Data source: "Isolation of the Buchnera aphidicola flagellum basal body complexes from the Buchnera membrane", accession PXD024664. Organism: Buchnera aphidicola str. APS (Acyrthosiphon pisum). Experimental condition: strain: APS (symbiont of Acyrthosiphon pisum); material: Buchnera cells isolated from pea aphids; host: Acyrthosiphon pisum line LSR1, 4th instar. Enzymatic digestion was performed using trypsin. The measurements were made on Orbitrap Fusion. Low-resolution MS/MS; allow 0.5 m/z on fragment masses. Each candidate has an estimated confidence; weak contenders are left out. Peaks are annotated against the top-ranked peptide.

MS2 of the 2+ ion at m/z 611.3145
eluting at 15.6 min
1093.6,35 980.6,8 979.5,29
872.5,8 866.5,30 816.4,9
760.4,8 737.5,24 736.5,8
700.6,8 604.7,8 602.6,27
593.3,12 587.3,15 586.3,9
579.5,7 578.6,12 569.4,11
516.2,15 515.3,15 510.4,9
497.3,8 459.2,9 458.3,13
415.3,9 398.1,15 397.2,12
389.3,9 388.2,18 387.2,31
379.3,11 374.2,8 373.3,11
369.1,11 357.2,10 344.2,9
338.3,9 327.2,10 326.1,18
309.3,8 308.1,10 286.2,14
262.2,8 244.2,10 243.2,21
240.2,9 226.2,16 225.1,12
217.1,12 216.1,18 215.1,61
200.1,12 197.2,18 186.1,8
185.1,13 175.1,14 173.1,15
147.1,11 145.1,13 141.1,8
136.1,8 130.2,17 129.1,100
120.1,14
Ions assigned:
- 175.1: y1+
- 374.2: y3+
- 737.5: y6+
- 866.5: y7+
- 979.5: y8+
- 1093.6: y9+
- 243.2: b2+
- 286.2: y2-NH3+
- 357.2: y3-NH3+
- 225.1: b2-H2O+
- 226.2: b2-NH3+
- 338.3: b3-H2O+
- 215.1: a2+
- 602.6: precursor-H2O++
- 120.1: immonium F
- 980.6: y8+ M+1
Proposed peptides: {"KNIESFEAQR": 0.99}
Formula: C52H84N16O18
Cleavages seen: 6 of 9
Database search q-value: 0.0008
Order not fixed by the main ion series: S5-E7, A8-Q9